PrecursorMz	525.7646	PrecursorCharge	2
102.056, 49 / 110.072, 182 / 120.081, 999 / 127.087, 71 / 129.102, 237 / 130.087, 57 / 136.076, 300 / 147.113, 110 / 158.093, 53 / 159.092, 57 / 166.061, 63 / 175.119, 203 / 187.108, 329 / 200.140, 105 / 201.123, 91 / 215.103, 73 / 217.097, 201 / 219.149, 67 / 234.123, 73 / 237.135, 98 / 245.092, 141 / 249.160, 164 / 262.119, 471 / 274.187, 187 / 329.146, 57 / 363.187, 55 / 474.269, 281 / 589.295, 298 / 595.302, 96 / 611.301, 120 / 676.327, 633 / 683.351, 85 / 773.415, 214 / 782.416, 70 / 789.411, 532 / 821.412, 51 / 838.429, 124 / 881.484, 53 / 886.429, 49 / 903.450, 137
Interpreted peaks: Imm-F 120.08, y6 676.33, y7 789.41, b2 262.12, y5 589.30, y4 474.27, y1 175.12, y2 274.19, b2-NH3 245.09, y8 903.45, int LS 201.12, a2 234.12, y1-NH3 158.09, Imm-E 102.06, y8-NH3 886.43
Sequence: FNLSDAEVR
Estimated confidence: confident, 99%
Modified residues: none | Theoretical neutral mass: 1049.5142 Da | Error: +0.5 ppm | Intensity explained: 58% | Source protein: Valine--tRNA ligase, mitochondrial (Tb06.26G9.740, Q587B4) | Neutral mass: 1049.515 Da

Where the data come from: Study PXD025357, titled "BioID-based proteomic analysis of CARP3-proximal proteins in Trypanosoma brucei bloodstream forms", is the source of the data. Organism(s): Trypanosoma brucei. The digestion used trypsin. Note that the instrument was Q Exactive. The software merged each recognised isotope cluster into one peak at charge 1.